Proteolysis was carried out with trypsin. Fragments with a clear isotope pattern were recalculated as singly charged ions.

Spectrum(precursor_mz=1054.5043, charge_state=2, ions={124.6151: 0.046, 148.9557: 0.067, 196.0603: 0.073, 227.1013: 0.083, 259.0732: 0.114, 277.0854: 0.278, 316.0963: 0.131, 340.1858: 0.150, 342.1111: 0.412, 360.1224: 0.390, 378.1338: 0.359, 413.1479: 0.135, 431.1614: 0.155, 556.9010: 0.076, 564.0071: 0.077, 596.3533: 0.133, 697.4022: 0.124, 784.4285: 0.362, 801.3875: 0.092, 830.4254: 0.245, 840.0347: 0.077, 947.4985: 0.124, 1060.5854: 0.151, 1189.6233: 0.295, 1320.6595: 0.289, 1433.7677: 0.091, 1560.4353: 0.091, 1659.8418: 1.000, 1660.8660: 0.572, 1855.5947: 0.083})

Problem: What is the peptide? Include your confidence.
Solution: EM[+15.9949]TAPELMELYSTHAQLK (secure)

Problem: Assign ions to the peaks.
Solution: {"227.1013": "int(PE)", "259.0732": "b2-H2O", "277.0854": "b2", "340.1858": "int(PEL)", "360.1224": "b3-H2O", "378.1338": "b3", "431.1614": "b4-H2O", "596.3533": "y5", "697.4022": "y6", "784.4285": "y7", "830.4254": "y14++", "947.4985": "y8", "1060.5854": "y9", "1189.6233": "y10", "1320.6595": "y11", "1659.8418": "y14"}

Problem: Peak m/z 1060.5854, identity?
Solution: It is y9 at m/z 1060.5854: the last 9 residues (LYSTHAQLK), charge 1+.

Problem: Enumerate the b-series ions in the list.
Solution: b2 and b3.

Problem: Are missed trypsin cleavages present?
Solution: Count: 0.

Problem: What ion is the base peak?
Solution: What appears at m/z 1659.8418 is y14, namely the last 14 residues (PELMELYSTHAQLK), charge 1+.